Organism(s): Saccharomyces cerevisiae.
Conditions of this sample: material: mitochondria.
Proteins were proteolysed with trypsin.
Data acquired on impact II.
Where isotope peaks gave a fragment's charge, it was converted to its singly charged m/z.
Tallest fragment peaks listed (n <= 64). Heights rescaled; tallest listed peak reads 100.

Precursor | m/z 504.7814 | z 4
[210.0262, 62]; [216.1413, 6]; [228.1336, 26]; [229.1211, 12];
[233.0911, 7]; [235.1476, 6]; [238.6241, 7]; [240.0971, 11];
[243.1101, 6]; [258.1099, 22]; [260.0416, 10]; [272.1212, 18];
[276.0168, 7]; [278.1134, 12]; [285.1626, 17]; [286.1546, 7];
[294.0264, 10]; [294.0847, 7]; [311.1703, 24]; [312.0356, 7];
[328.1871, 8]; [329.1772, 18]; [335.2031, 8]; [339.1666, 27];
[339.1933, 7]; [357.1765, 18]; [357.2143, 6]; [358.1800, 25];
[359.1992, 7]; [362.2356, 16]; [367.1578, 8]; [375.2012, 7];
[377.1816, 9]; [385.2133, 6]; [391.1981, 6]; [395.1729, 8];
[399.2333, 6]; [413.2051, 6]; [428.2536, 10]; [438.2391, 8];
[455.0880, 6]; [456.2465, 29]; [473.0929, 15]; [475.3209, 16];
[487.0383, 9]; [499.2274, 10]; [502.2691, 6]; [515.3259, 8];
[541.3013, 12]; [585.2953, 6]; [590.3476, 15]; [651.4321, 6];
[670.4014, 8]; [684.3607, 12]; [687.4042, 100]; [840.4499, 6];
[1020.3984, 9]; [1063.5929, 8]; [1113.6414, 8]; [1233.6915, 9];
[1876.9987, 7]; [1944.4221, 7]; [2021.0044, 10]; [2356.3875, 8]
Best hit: EGAVVIDVGINYVPDISKK (confidence 99%)
Modified residues: none
Molecular formula: C91H150N22O29
Calculated monoisotopic mass: 2015.0939 Da
Error: +1.3 ppm
Intensity explained: 46%
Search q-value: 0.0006
Taxon: Saccharomyces cerevisiae
Measured neutral mass: 2015.096 Da
Order not fixed by the main ion series: E1-A3, I6-D7, N11-V13, S17-K19
Fragment annotation:
[210.0262, 62] n/a; [216.1413, 6] n/a; [228.1336, 26] GAV internal; [229.1211, 12] n/a;
[233.0911, 7] n/a; [235.1476, 6] n/a; [238.6241, 7] n/a; [240.0971, 11] b3-H2O;
[243.1101, 6] n/a; [258.1099, 22] b3; [260.0416, 10] n/a; [272.1212, 18] n/a;
[276.0168, 7] n/a; [278.1134, 12] n/a; [285.1626, 17] n/a; [286.1546, 7] n/a;
[294.0264, 10] n/a; [294.0847, 7] n/a; [311.1703, 24] n/a; [312.0356, 7] n/a;
[328.1871, 8] VID internal; [329.1772, 18] n/a; [335.2031, 8] y6-H2O^2+; [339.1666, 27] b4-H2O;
[339.1933, 7] n/a; [357.1765, 18] b4; [357.2143, 6] n/a; [358.1800, 25] n/a;
[359.1992, 7] n/a; [362.2356, 16] y3; [367.1578, 8] n/a; [375.2012, 7] n/a;
[377.1816, 9] NYV internal; [385.2133, 6] n/a; [391.1981, 6] INY internal; [395.1729, 8] n/a;
[399.2333, 6] n/a; [413.2051, 6] PDIS internal; [428.2536, 10] a5; [438.2391, 8] b5-H2O;
[455.0880, 6] n/a; [456.2465, 29] b5; [473.0929, 15] n/a; [475.3209, 16] y4;
[487.0383, 9] n/a; [499.2274, 10] n/a; [502.2691, 6] n/a; [515.3259, 8] n/a;
[541.3013, 12] PDISK internal; [585.2953, 6] n/a; [590.3476, 15] y5; [651.4321, 6] n/a;
[670.4014, 8] n/a; [684.3607, 12] b7; [687.4042, 100] y6; [840.4499, 6] b9;
[1020.3984, 9] n/a; [1063.5929, 8] y9; [1113.6414, 8] n/a; [1233.6915, 9] y11;
[1876.9987, 7] n/a; [1944.4221, 7] n/a; [2021.0044, 10] n/a; [2356.3875, 8] n/a